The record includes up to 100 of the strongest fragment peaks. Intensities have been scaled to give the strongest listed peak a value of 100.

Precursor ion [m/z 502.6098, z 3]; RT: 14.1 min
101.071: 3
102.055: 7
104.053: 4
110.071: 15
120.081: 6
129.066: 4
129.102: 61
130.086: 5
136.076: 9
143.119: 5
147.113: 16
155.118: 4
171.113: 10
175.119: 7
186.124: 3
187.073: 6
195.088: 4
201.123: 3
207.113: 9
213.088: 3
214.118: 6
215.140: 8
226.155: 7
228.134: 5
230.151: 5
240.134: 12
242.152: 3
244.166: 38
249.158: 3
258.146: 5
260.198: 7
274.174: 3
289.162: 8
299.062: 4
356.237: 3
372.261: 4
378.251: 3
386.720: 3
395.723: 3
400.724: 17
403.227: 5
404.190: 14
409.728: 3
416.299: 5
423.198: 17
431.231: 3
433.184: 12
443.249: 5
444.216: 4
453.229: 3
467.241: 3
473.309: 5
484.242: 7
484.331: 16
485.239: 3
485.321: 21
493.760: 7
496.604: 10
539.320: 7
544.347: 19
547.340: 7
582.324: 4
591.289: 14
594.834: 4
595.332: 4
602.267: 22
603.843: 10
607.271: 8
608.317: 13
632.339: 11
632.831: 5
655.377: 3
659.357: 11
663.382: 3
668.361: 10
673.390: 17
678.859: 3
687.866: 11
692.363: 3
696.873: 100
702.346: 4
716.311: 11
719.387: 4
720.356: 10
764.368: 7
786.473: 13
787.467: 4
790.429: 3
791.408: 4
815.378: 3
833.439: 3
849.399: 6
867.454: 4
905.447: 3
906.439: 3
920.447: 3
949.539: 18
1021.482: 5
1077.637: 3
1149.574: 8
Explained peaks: 147.113 y1; 244.166 y2; 372.261 y3; 473.309 y4; 544.347 y5; 673.390 y6; 786.473 y7; 949.539 y8; 1077.637 y9; 539.320 y9^2; 603.843 y10^2; 668.361 y11^2; 696.873 y12^2; 171.113 b2; 720.356 b6; 833.439 b7; 129.102 y1-18; 130.086 y1-17; 226.155 y2-18; 655.377 y6-18; 594.834 y10-18^2; 595.332 y10-17^2; 659.357 y11-18^2; 687.866 y12-18^2; 702.346 b6-18; 143.119 a2; 692.363 a6; 496.604 parent-18^3; 102.055 imm E; 136.076 imm Y
Sequence: IGEEKYLEATKPK, probability 90%
Monoisotopic mass: 1504.8137 Da | Bond coverage: 12 of 12 | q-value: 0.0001 | Protein: S-adenosyl-L-methionine-dependent tRNA 4-demethylwyosine synthase (taw1, Q6LXB2) | Residues whose order the peaks leave open: none

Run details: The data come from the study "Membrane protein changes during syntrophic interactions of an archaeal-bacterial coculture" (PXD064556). The study covers Nitratidesulfovibrio vulgaris str. Hildenborough and Methanococcus maripaludis S2. The sample: treatment: monoculture; material: whole cells; medium: CCMA medium, anaerobic, 37 °C; time: stationary phase. Digestion was done with trypsin. Tandem mass spectra were obtained on Orbitrap Exploris 480 by means of HCD fragmentation.